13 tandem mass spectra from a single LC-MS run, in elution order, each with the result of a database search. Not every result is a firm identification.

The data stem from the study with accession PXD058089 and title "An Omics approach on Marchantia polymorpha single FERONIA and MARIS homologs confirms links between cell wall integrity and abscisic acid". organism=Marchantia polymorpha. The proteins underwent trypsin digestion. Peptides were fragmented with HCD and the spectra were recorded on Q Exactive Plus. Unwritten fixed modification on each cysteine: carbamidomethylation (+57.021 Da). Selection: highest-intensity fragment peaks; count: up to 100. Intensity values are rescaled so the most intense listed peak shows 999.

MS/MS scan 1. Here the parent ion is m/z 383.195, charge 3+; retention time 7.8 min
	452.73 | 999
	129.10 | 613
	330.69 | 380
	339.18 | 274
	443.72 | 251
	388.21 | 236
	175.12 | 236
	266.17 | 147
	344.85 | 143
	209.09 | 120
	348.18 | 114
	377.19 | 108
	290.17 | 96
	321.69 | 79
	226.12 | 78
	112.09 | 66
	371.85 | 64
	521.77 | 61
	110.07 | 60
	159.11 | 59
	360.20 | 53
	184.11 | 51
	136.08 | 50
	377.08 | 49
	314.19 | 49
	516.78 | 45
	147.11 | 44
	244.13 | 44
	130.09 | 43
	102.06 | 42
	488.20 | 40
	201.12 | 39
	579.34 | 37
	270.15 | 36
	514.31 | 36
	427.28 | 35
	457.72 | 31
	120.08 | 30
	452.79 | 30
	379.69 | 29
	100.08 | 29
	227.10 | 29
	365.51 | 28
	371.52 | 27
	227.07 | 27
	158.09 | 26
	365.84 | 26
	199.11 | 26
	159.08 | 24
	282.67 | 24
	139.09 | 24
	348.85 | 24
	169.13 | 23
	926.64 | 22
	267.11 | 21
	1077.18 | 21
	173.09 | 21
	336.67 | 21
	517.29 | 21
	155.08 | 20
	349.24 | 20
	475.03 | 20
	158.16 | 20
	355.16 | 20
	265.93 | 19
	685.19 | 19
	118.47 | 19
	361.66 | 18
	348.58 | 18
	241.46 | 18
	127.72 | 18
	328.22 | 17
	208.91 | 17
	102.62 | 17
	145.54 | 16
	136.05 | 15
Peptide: DKEDESLRR 0.98
Mods: none; Molecular formula: C45H78N16O19
Explained peaks:
| m/z | ion |
|---|---|
| 102.06 | immonium E |
| 112.09 | immonium R-NH3 |
| 158.09 | y1-NH3 |
| 175.12 | y1 |
| 201.12 | internal SL |
| 226.12 | b2-H2O |
| 227.10 | b2-NH3 |
| 244.13 | b2 |
| 266.17 | y4^2 |
| 314.19 | y2-NH3 |
| 321.69 | y5-H2O^2 |
| 330.69 | y5^2 |
| 344.85 | y8^3 |
| 355.16 | b3-H2O |
| 377.19 | precursor-H2O^3 |
| 379.69 | y6-NH3^2 |
| 388.21 | y6^2 |
| 427.28 | y3-NH3 |
| 443.72 | y7-H2O^2 |
| 452.73 | y7^2 |
| 488.20 | b4 |
| 514.31 | y4-NH3 |
| 516.78 | y8^2 |

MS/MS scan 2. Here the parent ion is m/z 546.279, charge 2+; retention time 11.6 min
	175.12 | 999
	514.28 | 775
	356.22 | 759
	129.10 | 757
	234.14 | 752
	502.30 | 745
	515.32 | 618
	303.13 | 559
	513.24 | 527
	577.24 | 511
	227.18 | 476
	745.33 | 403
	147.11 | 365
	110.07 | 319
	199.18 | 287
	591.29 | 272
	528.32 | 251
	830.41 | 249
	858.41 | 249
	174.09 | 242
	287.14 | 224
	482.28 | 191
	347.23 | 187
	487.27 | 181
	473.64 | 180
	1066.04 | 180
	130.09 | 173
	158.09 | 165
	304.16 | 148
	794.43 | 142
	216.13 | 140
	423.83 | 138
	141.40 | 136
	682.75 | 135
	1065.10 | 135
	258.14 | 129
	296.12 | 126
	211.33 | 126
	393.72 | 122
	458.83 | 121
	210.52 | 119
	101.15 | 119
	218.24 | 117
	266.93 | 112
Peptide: RGTM(ox)DPAISK 0.85
Mods: oxidation on M4; Molecular formula: C44H78N14O16S
Explained peaks:
| m/z | ion |
|---|---|
| 129.10 | y1-H2O |
| 130.09 | y1-NH3 |
| 147.11 | y1 |
| 216.13 | y2-H2O |
| 234.14 | y2 |
| 347.23 | y3 |
| 513.24 | b5-CH4SO |
| 514.28 | precursor-CH4SO^2 |
| 515.32 | y5 |
| 577.24 | b5 |
| 745.33 | b7 |
| 858.41 | b8 |

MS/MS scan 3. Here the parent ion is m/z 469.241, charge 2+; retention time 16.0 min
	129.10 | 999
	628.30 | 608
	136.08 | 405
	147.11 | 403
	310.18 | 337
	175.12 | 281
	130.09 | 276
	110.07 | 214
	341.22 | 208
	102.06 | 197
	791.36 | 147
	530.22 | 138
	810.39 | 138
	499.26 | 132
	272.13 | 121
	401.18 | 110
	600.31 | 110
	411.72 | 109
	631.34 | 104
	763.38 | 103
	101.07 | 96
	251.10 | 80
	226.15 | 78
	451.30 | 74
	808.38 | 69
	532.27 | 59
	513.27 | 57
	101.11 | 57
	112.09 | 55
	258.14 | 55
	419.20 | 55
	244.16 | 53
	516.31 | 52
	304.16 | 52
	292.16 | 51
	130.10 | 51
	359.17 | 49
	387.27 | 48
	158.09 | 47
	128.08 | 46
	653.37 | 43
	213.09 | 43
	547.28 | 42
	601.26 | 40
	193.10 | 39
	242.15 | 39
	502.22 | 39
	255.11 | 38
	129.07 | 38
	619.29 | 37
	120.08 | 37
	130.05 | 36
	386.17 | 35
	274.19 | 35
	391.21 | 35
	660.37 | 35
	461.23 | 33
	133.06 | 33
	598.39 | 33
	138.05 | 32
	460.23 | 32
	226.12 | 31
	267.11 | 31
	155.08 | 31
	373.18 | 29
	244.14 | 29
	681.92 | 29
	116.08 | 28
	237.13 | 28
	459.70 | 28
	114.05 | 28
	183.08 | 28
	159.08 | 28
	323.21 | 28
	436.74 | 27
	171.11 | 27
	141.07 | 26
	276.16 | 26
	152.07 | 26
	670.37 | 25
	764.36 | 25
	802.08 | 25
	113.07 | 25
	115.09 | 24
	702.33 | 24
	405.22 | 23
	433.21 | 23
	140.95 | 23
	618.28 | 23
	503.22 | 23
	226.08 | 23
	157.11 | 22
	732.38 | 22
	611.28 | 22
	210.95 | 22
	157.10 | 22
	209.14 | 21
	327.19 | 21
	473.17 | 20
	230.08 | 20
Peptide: DRNLEYK 0.85
Mods: none; Molecular formula: C40H64N12O14
Explained peaks:
| m/z | ion |
|---|---|
| 101.11 | immonium K |
| 102.06 | immonium E |
| 112.09 | immonium R-NH3 |
| 129.10 | y1-H2O |
| 130.09 | y1-NH3 |
| 136.08 | immonium Y |
| 147.11 | y1 |
| 244.14 | a2 |
| 255.11 | b2-NH3 |
| 272.13 | b2 |
| 292.16 | y2-H2O |
| 310.18 | y2 |
| 386.17 | b3 |
| 411.72 | y6^2 |
| 499.26 | b4 |
| 513.27 | internal RNLE |
| 600.31 | a5 |
| 611.28 | b5-NH3 |
| 628.30 | b5 |
| 763.38 | a6 |
| 791.36 | b6 |

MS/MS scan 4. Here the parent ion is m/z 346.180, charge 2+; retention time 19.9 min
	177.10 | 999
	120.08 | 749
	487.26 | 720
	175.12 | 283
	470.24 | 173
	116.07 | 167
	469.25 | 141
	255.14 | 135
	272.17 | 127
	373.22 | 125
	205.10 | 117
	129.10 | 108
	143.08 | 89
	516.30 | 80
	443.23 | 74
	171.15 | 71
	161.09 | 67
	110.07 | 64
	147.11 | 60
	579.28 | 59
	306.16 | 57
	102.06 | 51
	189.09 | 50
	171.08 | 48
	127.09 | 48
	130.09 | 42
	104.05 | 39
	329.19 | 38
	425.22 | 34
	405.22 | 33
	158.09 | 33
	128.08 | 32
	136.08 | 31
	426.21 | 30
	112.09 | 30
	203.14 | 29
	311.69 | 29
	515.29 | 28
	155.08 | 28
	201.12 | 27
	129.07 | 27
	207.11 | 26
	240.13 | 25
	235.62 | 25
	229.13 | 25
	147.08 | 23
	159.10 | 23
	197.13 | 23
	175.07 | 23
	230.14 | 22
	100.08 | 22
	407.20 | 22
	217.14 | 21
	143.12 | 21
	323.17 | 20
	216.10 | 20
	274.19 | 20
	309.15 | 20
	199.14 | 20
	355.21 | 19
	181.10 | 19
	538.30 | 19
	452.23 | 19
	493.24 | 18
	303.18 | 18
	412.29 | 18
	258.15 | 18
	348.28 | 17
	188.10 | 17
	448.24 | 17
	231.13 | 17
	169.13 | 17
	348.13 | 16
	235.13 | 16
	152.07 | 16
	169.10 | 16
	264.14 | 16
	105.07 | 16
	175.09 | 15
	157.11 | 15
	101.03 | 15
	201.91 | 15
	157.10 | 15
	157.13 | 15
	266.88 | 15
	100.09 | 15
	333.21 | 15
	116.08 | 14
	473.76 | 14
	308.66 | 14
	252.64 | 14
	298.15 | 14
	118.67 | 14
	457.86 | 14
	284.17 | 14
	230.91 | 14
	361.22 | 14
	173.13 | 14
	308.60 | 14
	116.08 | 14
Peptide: no reliable match

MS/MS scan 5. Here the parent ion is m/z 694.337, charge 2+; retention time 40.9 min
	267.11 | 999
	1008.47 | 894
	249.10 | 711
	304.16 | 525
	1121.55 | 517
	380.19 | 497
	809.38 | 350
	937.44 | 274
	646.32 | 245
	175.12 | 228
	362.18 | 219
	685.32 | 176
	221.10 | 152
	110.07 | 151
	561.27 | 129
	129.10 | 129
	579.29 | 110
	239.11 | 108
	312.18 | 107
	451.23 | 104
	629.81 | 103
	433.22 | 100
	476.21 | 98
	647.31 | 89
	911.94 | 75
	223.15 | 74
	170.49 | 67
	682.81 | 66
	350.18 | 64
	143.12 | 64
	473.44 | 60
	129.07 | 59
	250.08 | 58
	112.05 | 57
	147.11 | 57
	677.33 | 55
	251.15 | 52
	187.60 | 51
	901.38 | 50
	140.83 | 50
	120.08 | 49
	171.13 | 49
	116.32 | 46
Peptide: no peptide assigned

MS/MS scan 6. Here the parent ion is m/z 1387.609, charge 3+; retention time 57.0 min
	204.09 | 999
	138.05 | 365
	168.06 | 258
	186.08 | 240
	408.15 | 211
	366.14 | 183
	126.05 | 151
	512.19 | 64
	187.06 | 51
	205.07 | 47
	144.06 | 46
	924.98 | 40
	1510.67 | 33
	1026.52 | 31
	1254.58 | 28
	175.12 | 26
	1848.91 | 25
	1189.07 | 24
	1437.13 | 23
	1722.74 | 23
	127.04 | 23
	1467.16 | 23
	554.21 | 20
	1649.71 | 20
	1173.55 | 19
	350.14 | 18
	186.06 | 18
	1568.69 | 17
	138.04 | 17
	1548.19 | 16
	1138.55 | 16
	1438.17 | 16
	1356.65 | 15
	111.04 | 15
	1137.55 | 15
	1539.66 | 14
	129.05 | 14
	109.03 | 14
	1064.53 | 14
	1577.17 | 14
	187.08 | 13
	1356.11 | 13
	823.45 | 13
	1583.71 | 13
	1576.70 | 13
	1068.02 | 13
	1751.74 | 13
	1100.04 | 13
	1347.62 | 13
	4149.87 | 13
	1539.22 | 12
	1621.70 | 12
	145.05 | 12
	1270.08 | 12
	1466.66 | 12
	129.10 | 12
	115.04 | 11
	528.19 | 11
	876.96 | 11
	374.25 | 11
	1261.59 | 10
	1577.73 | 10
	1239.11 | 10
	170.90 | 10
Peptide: unassigned

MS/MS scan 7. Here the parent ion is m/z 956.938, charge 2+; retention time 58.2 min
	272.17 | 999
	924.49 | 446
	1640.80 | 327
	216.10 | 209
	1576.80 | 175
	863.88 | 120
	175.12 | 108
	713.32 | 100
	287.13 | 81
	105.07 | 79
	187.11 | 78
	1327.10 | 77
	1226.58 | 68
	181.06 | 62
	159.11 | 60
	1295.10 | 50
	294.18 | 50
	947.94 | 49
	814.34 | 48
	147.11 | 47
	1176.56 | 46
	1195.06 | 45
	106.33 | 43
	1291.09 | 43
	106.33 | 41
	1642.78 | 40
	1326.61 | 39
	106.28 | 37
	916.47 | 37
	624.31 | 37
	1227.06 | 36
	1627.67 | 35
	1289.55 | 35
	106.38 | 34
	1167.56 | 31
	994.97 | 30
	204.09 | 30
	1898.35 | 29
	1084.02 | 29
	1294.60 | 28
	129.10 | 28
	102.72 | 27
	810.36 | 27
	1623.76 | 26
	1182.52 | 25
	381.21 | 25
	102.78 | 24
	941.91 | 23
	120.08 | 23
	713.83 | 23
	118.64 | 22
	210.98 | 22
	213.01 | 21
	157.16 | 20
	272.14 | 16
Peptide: SVVSDSNEERGEGWSFK 0.95
Mods: none; Molecular formula: C81H121N23O31
Explained peaks:
| m/z | ion |
|---|---|
| 120.08 | immonium F |
| 129.10 | y1-H2O |
| 147.11 | y1 |
| 159.11 | a2 |
| 187.11 | b2 |
| 294.18 | y2 |
| 381.21 | y3 |
| 624.31 | y5 |
| 713.32 | y12^2 |
| 810.36 | y7 |
| 814.34 | y14^2 |
| 863.88 | y15^2 |
| 947.94 | precursor-H2O^2 |
| 1289.55 | b12 |
| 1627.67 | y14 |

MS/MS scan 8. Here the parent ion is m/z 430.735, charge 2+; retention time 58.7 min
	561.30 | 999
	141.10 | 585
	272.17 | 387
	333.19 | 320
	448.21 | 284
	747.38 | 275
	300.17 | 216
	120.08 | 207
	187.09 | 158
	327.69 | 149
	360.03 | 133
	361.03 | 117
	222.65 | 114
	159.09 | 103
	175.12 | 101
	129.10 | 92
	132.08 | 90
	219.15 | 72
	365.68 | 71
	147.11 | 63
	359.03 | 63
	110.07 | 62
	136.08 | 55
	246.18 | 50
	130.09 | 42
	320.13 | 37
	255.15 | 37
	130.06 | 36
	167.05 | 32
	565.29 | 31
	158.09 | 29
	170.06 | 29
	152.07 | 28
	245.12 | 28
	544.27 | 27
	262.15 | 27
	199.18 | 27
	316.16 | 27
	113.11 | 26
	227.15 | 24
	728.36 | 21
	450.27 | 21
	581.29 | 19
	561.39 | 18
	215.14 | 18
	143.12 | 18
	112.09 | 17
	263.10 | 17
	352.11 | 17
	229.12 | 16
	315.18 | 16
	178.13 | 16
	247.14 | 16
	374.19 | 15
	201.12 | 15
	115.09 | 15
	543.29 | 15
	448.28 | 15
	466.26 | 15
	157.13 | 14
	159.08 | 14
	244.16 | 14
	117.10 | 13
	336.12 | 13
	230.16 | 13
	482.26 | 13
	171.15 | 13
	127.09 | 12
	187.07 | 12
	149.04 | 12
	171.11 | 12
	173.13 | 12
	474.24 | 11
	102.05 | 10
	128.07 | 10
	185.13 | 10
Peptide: LWLDASR 0.75; alternatively IWLDASR 0.20
The sequence fits with Ile and with Leu.
Explained peaks, taking the likeliest candidate:
| m/z | ion |
|---|---|
| 112.09 | immonium R-NH3 |
| 158.09 | y1-NH3 |
| 159.08 | internal AS |
| 159.09 | immonium W |
| 175.12 | y1 |
| 187.07 | internal DA |
| 201.12 | internal LD-CO |
| 229.12 | internal LD |
| 245.12 | y2-NH3 |
| 262.15 | y2 |
| 272.17 | a2 |
| 300.17 | b2 |
| 315.18 | y3-H2O |
| 316.16 | y3-NH3 |
| 333.19 | y3 |
| 365.68 | y6-NH3^2 |
| 374.19 | y6^2 |
| 448.21 | y4 |
| 543.29 | y5-H2O |
| 544.27 | y5-NH3 |
| 561.30 | y5 |
| 747.38 | y6 |

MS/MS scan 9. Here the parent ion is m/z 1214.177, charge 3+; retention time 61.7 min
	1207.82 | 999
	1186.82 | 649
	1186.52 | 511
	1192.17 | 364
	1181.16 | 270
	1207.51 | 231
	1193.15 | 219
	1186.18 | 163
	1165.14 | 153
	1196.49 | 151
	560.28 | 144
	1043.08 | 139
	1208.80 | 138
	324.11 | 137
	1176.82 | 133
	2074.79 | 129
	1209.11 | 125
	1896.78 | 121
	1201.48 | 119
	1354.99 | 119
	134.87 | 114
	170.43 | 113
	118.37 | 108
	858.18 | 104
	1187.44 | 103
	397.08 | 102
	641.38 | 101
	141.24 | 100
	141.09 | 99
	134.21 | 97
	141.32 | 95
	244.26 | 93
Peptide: unidentified

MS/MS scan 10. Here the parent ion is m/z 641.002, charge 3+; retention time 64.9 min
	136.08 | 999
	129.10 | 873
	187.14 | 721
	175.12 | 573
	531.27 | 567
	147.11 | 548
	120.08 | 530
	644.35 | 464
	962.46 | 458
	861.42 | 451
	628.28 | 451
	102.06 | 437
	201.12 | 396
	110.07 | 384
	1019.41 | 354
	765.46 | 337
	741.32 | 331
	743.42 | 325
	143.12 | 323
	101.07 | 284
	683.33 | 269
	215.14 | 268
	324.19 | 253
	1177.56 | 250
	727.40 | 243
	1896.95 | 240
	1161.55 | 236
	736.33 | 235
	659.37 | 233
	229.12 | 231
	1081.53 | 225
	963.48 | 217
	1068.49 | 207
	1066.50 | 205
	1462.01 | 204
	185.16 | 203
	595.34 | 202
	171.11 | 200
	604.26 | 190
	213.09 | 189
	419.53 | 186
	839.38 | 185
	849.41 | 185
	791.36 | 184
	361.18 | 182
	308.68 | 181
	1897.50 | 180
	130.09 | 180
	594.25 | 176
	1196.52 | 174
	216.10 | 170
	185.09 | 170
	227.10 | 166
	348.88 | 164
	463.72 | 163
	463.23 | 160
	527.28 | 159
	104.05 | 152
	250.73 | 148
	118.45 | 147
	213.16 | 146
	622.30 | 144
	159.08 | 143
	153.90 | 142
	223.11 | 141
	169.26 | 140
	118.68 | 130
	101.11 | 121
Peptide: unknown

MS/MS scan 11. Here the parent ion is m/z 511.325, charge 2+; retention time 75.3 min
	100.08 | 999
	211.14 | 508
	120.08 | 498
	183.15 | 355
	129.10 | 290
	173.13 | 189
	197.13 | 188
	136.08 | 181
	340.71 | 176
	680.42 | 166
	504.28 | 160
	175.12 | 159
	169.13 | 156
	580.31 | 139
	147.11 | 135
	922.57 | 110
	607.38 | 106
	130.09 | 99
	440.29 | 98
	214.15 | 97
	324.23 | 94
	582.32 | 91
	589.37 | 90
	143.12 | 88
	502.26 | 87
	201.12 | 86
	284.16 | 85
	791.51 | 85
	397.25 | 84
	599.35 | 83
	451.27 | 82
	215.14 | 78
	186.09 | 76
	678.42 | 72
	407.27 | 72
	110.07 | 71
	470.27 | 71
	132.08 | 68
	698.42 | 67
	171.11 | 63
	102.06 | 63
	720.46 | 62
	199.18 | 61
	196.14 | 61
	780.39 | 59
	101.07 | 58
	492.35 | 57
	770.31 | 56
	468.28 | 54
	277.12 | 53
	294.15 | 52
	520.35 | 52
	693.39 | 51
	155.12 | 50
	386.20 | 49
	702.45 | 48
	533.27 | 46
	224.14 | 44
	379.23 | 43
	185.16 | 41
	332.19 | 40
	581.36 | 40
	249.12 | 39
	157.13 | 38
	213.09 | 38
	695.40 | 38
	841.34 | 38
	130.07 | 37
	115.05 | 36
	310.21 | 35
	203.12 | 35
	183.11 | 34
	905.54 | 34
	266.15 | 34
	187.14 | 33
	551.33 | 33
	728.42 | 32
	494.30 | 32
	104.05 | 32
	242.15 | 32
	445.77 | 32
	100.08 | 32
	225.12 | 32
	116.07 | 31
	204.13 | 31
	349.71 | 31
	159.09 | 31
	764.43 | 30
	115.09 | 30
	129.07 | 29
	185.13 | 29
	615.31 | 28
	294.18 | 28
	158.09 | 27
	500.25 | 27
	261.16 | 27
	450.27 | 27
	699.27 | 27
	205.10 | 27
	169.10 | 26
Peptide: IPLPVAVANK 0.60
Explained peaks:
| m/z | ion |
|---|---|
| 129.10 | y1-H2O |
| 130.09 | y1-NH3 |
| 147.11 | y1 |
| 183.15 | a2 |
| 211.14 | b2 |
| 261.16 | y2 |
| 324.23 | b3 |
| 332.19 | y3 |
| 349.71 | y7^2 |
| 492.35 | a5 |
| 520.35 | b5 |
| 698.42 | y7 |

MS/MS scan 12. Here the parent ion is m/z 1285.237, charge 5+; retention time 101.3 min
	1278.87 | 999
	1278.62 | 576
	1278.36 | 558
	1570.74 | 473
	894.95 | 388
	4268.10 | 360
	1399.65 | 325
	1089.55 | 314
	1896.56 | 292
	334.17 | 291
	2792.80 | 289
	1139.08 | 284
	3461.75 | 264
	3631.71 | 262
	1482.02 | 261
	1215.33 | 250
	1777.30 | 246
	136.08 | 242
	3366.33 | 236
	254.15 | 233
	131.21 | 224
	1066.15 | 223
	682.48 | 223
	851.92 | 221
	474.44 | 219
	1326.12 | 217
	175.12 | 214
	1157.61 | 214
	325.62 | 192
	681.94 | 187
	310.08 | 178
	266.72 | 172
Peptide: unassigned

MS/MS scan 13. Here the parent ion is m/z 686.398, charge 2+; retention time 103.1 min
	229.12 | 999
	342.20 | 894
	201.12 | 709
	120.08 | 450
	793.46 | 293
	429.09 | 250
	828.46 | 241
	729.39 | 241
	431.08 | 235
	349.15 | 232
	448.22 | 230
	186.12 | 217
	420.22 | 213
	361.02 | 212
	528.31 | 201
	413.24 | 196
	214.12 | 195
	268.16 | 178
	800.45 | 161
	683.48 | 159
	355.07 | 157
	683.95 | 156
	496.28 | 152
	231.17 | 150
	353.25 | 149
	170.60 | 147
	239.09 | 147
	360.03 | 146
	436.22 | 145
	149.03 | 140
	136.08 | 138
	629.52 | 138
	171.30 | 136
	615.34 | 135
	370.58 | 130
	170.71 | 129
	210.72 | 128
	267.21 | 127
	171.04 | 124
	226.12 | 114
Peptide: DLLAPLGIFSNVL 0.45
Explained peaks:
| m/z | ion |
|---|---|
| 120.08 | immonium F |
| 201.12 | a2 |
| 229.12 | b2 |
| 231.17 | y2 |
| 268.16 | internal PLG |
| 342.20 | b3 |
| 413.24 | b4 |
| 448.22 | internal FSNV |
| 528.31 | internal PLGIF |